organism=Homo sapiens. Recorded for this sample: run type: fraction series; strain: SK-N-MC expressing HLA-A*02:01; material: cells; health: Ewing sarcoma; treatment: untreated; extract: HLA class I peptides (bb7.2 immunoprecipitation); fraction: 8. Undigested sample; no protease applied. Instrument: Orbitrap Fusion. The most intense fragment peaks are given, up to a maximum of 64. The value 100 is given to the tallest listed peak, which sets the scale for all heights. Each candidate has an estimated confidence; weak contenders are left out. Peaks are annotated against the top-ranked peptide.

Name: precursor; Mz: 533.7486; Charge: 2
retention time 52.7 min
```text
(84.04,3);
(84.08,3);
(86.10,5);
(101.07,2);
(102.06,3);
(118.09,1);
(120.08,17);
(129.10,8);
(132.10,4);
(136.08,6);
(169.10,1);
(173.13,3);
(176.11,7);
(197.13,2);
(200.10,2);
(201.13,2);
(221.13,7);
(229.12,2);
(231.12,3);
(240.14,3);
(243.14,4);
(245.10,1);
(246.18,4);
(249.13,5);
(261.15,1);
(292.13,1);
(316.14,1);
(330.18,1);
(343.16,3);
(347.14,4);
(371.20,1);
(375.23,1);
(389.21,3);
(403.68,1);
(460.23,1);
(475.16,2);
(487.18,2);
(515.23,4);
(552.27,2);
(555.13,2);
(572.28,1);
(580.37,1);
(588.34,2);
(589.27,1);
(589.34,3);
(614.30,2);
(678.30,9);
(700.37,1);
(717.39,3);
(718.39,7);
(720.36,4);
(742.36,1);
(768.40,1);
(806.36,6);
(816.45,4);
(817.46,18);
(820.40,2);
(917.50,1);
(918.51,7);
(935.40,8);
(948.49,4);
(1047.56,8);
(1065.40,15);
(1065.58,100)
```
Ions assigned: [(132.10, "y1"), (261.15, "y2"), (389.21, "y3"), (552.27, "y4"), (720.36, "y6"), (200.10, "b2"), (347.14, "b3"), (515.23, "b5"), (678.30, "b6"), (806.36, "b7"), (935.40, "b8"), (243.14, "y2-H2O"), (371.20, "y3-H2O"), (614.30, "b6-CH4SO"), (742.36, "b7-CH4SO"), (84.04, "immonium E-H2O"), (86.10, "immonium L/I"), (101.07, "immonium Q"), (102.06, "immonium E"), (136.08, "immonium Y")]
Top hit: AQM[+15.9949]PAYQEL
Probability correct: 0.99
Not ruled out: none found
PTMs: oxidation on M3; Monoisotopic mass: 1065.4801 Da; Error: +2.4 ppm; Share of listed intensity explained: 22%; Bonds covered: 6 of 8; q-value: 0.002; Order not shown by the fragments: A1-Q2, P4-A5